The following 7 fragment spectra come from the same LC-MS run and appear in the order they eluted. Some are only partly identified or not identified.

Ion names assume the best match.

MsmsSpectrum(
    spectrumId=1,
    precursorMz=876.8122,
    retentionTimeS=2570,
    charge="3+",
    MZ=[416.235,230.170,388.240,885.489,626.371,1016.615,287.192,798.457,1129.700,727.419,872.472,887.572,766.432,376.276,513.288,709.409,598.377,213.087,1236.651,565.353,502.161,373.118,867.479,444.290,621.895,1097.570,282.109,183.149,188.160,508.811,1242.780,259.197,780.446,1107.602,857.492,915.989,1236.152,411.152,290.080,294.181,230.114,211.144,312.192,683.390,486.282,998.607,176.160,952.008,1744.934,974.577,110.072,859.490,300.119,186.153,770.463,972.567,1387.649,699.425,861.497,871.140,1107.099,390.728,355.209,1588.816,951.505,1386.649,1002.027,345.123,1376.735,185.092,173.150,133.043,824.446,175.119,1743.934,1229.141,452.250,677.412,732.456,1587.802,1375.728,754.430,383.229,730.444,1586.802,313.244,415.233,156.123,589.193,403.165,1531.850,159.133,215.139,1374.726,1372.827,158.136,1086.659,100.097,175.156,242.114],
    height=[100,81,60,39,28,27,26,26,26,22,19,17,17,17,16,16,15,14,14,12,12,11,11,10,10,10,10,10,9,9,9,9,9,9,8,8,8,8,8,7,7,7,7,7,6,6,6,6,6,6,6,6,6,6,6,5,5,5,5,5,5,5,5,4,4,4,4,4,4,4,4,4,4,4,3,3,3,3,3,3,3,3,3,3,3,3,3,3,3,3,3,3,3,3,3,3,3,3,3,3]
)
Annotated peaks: 133.043: imm(C(cam)); 183.149: internal-PL-CO; 185.092: internal-SP; 211.144: internal-PL; 213.087: internal-PD; 215.139: internal-LT; 230.170: tag ion; 259.197: a(1); 282.109: internal-SPD-H2O; 287.192: b(1); 290.080: internal-C[+57.0215]E; 294.181: internal-PLT-H2O; 300.119: internal-SPD; 312.192: internal-PLT; 373.118: internal-PDC[+57.0215]; 376.276: y(1); 383.229: internal-PLTA; 388.240: a(2); 403.165: internal-C[+57.0215]EI; 416.235: b(2); 444.290: y(4)++; 502.161: internal-PDC[+57.0215]E; 508.811: y(5)++; 513.288: b(3); 565.353: y(6)++; 598.377: a(4); 621.895: y(7)++; 626.371: b(4); 677.412: y(8)-H2O++; 699.425: a(5); 709.409: b(5)-H2O; 727.419: b(5); 766.432: y(9)++; 770.463: a(6); 780.446: b(6)-H2O; 798.457: b(6); 857.492: a(7); 867.479: b(7)-H2O; 871.140: precursor-NH3+++; 872.472: y(11)++; 885.489: b(7); 887.572: y(4); 915.989: y(12)++; 951.505: y(13)++; 952.008: y(13)++ iso1; 998.607: y(5)-H2O; 1002.027: y(14)++; 1016.615: y(5); 1097.570: b(9); 1107.099: y(16)++; 1107.602: y(16)++ iso1; 1129.700: y(6); 1242.780: y(7); 1386.649: b(11); 1387.649: b(11) iso1; 1531.850: y(9); 1743.934: y(11); 1744.934: y(11) iso1
Top candidate: [+229.1629]-GEPLTASPDC[+57.0215]EIIED[-18.0106]GK[+229.1629]K[+229.1629]
Estimated confidence: highly likely, 90%
Precursor mass error: +2.4 ppm
Explained intensity: 81%
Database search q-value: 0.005
Protein: Titin (Ttn, A2ASS6)
Neutral mass: 2627.415 Da
Residues whose order the peaks leave open: P8-D9, C10-E11, D15-K17

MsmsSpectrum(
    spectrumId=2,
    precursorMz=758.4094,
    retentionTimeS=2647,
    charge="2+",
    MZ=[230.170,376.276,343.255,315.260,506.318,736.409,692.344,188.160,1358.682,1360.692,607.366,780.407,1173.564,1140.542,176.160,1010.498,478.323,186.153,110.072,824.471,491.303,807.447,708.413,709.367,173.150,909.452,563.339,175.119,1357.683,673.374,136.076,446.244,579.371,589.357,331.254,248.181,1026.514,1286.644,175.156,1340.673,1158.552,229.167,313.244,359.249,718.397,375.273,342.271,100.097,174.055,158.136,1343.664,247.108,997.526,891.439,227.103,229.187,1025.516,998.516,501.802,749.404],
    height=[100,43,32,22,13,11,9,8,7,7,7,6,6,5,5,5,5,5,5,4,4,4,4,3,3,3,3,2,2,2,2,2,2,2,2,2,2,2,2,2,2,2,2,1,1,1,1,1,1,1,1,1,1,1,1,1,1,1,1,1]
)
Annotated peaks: 136.076: imm(Y); 230.170: tag ion; 315.260: a(1); 343.255: b(1); 359.249: y(1)-NH3; 376.276: y(1); 478.323: a(2); 491.303: y(2); 506.318: b(2); 579.371: a(3); 589.357: b(3)-H2O; 607.366: b(3); 692.344: y(3)-NH3; 708.413: a(4); 709.367: y(3); 718.397: b(4)-H2O; 736.409: b(4); 749.404: precursor-H2O++; 780.407: y(4); 807.447: b(5); 891.439: y(5)-H2O; 909.452: y(5); 997.526: a(6); 1010.498: y(6); 1025.516: b(6); 1140.542: b(7); 1173.564: y(7)
Top candidate: [+229.1629]-LYTEAW[+31.9898]DK[+229.1629]
Estimated confidence: highly likely, 90%
Precursor mass error: +1.3 ppm
Explained intensity: 77%
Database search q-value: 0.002
Protein: Nebulin (Neb, A0A571BF58)
Neutral mass: 1514.804 Da
Residues whose order the peaks leave open: none

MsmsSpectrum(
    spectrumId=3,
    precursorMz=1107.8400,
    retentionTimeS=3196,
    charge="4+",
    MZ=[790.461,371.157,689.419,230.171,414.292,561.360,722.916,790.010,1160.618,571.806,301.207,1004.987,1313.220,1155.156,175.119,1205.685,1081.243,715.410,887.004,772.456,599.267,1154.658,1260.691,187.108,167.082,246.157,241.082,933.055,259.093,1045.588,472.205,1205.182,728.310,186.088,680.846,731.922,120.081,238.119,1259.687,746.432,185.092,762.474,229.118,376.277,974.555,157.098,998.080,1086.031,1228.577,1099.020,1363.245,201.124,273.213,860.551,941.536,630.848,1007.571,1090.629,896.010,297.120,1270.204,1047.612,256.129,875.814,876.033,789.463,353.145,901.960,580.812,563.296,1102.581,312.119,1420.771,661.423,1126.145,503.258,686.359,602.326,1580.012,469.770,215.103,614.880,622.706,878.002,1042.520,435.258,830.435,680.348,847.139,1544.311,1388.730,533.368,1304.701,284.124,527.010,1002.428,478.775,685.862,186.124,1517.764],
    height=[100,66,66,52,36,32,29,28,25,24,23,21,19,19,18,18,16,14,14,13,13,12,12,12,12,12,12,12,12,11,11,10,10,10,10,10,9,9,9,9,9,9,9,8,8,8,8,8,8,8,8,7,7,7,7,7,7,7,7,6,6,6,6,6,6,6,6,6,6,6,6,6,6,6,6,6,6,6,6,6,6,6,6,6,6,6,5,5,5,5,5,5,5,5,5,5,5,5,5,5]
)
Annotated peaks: 120.081: imm(F); 157.098: internal-PS-CO; 167.082: internal-PS-H2O; 175.119: y(1); 185.092: internal-PS; 186.088: internal-AN; 187.108: internal-VS; 201.124: internal-IS; 215.103: internal-DV; 229.118: internal-VE; 230.171: tag ion; 238.119: internal-PSA-H2O; 241.082: internal-EE-H2O; 256.129: internal-PSA; 259.093: internal-EE; 273.213: a(1); 301.207: b(1); 371.157: internal-PSAD; 414.292: b(2); 527.010: y(9)+++; 533.368: a(3); 561.360: b(3); 599.267: internal-PSADVE; 661.423: a(4); 689.419: b(4); 762.474: a(5); 772.456: b(5)-H2O; 790.010: y(9)++; 790.461: b(5); 860.551: y(5); 875.814: y(20)+++; 876.033: y(11)++; 933.055: y(12)++; 974.555: b(7); 1045.588: b(8); 1090.629: y(15)++; 1126.145: y(16)++; 1154.658: y(17)++; 1155.156: y(17)++ iso1; 1160.618: b(9); 1205.182: y(18)++; 1205.685: y(18)++ iso1; 1259.687: b(10); 1260.691: y(19)-H2O++; 1304.701: y(20)-NH3++; 1313.220: y(20)++; 1388.730: b(11); 1517.764: b(12)
Top candidate: [+229.1629]-ALFQTPSADVEEANVSETGASVENGDK[+229.1629]TFISQLK[+229.1629]R at M+2
Estimated confidence: about even, 60%
Alternatives: [+229.1629]-ALFQTPSADVEEAN[+0.9840]VSETGASVENGDK[+229.1629]TFISQLK[+229.1629]R at M+1 - less likely, 35%
Protein: Isoform 3 of Titin (Ttn, A2ASS6-3)
Neutral mass: 4427.331 Da (M+2 peak)

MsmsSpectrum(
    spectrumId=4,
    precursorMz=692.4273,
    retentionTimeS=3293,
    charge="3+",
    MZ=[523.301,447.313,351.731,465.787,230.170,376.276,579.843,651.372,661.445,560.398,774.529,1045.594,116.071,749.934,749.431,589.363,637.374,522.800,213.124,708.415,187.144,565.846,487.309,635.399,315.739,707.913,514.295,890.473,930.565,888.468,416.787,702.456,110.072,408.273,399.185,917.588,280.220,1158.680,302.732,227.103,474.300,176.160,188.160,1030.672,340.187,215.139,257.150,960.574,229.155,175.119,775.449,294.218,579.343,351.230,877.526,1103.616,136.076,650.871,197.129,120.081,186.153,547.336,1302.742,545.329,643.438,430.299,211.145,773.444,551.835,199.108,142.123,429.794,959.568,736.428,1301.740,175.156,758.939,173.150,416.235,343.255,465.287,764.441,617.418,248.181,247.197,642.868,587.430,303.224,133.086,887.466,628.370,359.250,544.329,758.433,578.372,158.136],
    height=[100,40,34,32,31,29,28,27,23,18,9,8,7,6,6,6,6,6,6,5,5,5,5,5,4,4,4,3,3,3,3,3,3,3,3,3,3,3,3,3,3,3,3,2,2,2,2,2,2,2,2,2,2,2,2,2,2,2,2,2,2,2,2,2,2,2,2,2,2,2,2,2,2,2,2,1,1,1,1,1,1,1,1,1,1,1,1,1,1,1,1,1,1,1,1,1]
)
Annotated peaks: 187.144: internal-LT-CO; 197.129: internal-LT-H2O; 215.139: internal-LT; 229.155: internal-LE[+14.0157]-CO; 230.170: tag ion; 257.150: internal-LE[+14.0157]; 294.218: b(1)++; 351.731: b(2)++; 359.250: y(1)-NH3; 376.276: y(1); 408.273: b(3)++; 447.313: y(2); 465.787: b(4)++; 514.295: b(5)-H2O++; 523.301: b(5)++; 560.398: y(3); 579.843: b(6)++; 587.430: b(1); 643.438: y(4)-H2O; 651.372: b(7)++; 661.445: y(4); 702.456: b(2); 707.913: b(8)++; 708.415: b(8)++ iso1; 749.431: b(9)-H2O++; 749.934: b(9)-H2O++ iso1; 758.433: b(9)++; 758.939: b(9)++ iso1; 774.529: y(5); 917.588: y(6); 930.565: b(4); 1030.672: y(7); 1045.594: b(5); 1158.680: b(6); 1301.740: b(7); 1302.742: b(7) iso1
Top candidate: [+229.1629]-K[+229.1629]DIDDLE[+14.0157]LTLAK[+229.1629]
Estimated confidence: highly likely, 90%
Precursor mass error: +5.1 ppm
Explained intensity: 76%
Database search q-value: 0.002
Neutral mass: 2074.260 Da
Residues whose order the peaks leave open: none

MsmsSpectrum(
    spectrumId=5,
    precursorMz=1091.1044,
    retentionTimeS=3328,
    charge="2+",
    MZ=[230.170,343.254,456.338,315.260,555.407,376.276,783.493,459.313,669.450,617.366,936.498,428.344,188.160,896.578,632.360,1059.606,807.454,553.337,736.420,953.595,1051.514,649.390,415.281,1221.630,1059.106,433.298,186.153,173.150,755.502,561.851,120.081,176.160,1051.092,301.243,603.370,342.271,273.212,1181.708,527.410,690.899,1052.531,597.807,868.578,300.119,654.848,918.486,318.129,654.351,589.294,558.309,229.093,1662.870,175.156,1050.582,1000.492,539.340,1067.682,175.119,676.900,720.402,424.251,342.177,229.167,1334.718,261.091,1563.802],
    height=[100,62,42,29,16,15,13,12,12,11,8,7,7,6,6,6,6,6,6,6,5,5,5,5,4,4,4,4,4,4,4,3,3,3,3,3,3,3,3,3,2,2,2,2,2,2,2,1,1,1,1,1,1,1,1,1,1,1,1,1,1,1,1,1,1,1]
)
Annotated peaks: 229.093: internal-NN; 230.170: tag ion; 315.260: a(1); 342.177: internal-NNL; 343.254: b(1); 376.276: y(1); 428.344: a(2); 456.338: b(2); 459.313: y(2)-CH4SO; 527.410: a(3); 555.407: b(3); 649.390: y(3)-CH4SO; 669.450: b(4); 736.420: y(4)-CH4SO; 755.502: a(5); 783.493: b(5); 807.454: y(5)-CH4SO; 868.578: a(6); 896.578: b(6); 936.498: y(6)-CH4SO; 953.595: b(7); 1000.492: y(6); 1059.106: precursor-CH4SO++; 1059.606: precursor-CH4SO++ iso1; 1181.708: b(9); 1221.630: y(9)-CH4SO; 1334.718: y(10)-CH4SO
Top candidate: [+229.1629]-IIVNNLGIDEASW[+3.9949]M[+15.9949]K[+229.1629]
Estimated confidence: highly likely, 85%
Precursor mass error: +1.2 ppm
Explained intensity: 77%
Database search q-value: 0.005
Protein: Ryanodine receptor 1 (Ryr1, E9PZQ0)
Neutral mass: 2180.194 Da
Residues whose order the peaks leave open: I8-D9, E10-M14

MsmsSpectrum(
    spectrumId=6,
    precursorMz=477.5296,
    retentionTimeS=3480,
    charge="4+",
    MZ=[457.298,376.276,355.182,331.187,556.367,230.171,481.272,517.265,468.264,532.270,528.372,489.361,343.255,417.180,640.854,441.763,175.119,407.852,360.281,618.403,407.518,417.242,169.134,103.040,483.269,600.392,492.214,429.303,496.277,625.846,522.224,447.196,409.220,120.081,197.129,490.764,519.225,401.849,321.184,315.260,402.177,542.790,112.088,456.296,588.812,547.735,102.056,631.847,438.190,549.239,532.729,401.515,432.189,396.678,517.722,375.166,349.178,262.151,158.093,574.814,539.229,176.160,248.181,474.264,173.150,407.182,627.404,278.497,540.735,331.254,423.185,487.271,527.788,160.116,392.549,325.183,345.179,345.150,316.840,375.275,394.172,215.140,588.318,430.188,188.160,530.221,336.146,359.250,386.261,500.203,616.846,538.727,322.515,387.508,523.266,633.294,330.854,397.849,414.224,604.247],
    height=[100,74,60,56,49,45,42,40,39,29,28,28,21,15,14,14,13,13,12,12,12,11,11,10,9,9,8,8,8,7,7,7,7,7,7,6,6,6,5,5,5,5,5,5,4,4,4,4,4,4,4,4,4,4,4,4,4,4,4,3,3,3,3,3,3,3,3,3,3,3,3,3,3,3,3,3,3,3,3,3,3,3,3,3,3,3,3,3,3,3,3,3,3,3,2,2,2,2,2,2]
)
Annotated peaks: 102.056: imm(E); 230.171: tag ion; 315.260: a(1); 343.255: b(1); 359.250: y(1)-NH3; 376.276: y(1); 429.303: a(2); 457.298: b(2); 489.361: y(2); 490.764: y(6)-NH3++; 528.372: a(3); 542.790: y(7)++; 556.367: b(3); 600.392: y(3)-H2O; 618.403: y(3); 627.404: b(4); 631.847: y(9)-H2O++; 640.854: y(9)++
Top candidate: [+229.1629]-LNVAPVSDIIEIK[+229.1629] with a calcium ion in place of two protons (+37.947 Da) (unlocalised)
Estimated confidence: highly likely, 90%
Protein: Electron transfer flavoprotein subunit alpha, mitochondrial (Etfa, Q99LC5)
Neutral mass: 1906.089 Da

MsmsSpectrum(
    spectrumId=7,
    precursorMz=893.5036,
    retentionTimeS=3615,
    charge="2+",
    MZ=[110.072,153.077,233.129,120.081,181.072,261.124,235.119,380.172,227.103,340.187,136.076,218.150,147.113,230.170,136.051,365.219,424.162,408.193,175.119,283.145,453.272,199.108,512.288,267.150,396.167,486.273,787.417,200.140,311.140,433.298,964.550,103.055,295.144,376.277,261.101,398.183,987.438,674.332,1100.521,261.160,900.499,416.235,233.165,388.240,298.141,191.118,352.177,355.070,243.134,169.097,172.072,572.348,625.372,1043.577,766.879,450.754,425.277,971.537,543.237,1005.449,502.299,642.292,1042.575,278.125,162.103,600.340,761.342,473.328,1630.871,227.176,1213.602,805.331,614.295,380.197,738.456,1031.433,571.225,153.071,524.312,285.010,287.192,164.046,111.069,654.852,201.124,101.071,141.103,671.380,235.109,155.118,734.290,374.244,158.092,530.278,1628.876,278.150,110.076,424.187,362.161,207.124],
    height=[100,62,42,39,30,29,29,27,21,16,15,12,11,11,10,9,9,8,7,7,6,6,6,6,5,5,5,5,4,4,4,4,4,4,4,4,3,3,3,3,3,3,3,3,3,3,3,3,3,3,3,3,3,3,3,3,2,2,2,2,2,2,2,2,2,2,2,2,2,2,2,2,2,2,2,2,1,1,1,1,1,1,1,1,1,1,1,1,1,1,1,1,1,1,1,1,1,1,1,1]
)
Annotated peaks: 158.092: y(1)-NH3; 175.119: y(1); 230.170: tag ion; 287.192: b(1); 388.240: a(2); 416.235: b(2); 502.299: y(4); 530.278: b(4); 674.332: b(6); 787.417: b(7); 900.499: b(8); 971.537: b(9); 1042.575: b(10); 1043.577: b(10) iso1
Top candidate: [+229.1629]-GEGGSGLLAAIEE[+14.0157]AIR
Estimated confidence: less likely, 35%
Neutral mass: 1784.993 Da

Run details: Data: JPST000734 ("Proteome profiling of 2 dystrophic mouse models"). The sample originates from Mus musculus. Sample details: strain: C57BL/6 background; material: tibialis anterior muscle; health: mixed: healthy and Duchenne muscular dystrophy models; time: 16 weeks of age; multiplexed genotypes: wild type, mdx, mdx52 (3 mice each); fraction: IEF fraction 45. The sample was digested using trypsin. The mass spectrometer used was Q Exactive, with HCD as the fragmentation method.